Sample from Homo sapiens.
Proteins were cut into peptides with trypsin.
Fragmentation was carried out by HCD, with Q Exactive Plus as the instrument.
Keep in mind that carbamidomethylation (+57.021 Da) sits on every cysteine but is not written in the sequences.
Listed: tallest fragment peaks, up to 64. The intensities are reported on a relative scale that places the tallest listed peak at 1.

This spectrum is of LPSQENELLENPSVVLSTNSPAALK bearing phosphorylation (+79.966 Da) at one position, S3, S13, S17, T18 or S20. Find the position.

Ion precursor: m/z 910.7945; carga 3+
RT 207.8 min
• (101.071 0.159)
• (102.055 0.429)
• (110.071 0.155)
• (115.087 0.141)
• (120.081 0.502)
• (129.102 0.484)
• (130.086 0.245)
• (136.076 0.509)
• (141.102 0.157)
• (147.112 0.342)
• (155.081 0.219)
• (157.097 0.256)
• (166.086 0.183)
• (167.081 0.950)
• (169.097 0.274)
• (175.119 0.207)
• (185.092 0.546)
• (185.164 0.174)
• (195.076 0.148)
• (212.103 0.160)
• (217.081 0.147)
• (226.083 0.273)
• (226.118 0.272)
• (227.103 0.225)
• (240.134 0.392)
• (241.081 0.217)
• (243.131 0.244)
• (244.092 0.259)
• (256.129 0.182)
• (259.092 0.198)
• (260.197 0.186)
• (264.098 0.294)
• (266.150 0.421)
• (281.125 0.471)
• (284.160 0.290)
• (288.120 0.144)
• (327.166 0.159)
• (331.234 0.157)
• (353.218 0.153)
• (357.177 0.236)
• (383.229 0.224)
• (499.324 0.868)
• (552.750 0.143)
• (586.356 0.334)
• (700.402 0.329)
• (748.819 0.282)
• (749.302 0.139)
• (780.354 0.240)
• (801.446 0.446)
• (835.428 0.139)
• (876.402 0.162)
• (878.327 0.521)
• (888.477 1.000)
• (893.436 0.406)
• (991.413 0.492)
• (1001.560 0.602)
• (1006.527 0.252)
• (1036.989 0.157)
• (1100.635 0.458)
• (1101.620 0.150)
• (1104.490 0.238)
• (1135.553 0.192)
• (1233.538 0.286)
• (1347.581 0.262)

Localized to S3: LPS(+79.97)QENELLENPSVVLSTNSPAALK. Fits S3, not S13: b7 at 878.327, b8 at 991.413 and b10 at 1233.538. There is a fit between b7 at 878.327, y9 at 888.477 and y10 at 1001.560 and S3, and none between b7 at 878.327, y9 at 888.477 and y10 at 1001.560 and S17. Ion(s) b7 at 878.327, y9 at 888.477 and y10 at 1001.560: match for S3, no match for T18.

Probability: 99%
Peaks accounted for:
| m/z | ion |
|---|---|
| 101.071 | immonium Q |
| 102.055 | immonium E |
| 129.102 | y1-H2O |
| 130.086 | y1-NH3 |
| 141.102 | int(PA-CO) |
| 147.112 | y1 |
| 157.097 | int(PS-CO) |
| 167.081 | int(PS-H2O) |
| 169.097 | int(PA) |
| 185.092 | int(PS) |
| 212.103 | int(NP) |
| 226.083 | int(EN-H2O) |
| 240.134 | int(PAA) |
| 243.131 | int(EL) |
| 244.092 | int(EN) |
| 256.129 | int(SPA) |
| 260.197 | y2 |
| 266.150 | int(PSV-H2O) |
| 284.160 | int(PSV) |
| 327.166 | int(SPAA) |
| 331.234 | y3 |
| 353.218 | int(PAAL) |
| 357.177 | int(NEL) |
| 383.229 | int(PSVV) |
| 499.324 | y5 |
| 586.356 | y6 |
| 700.402 | y7 |
| 780.354 | b7-H3PO4 |
| 801.446 | y8 |
| 878.327 | b7 |
| 888.477 | y9 |
| 893.436 | b8-H3PO4 |
| 991.413 | b8 |
| 1001.560 | y10 |
| 1006.527 | b9-H3PO4 |
| 1100.635 | y11 |
| 1104.490 | b9 |
| 1135.553 | b10-H3PO4 |
| 1233.538 | b10 |
| 1347.581 | b11 |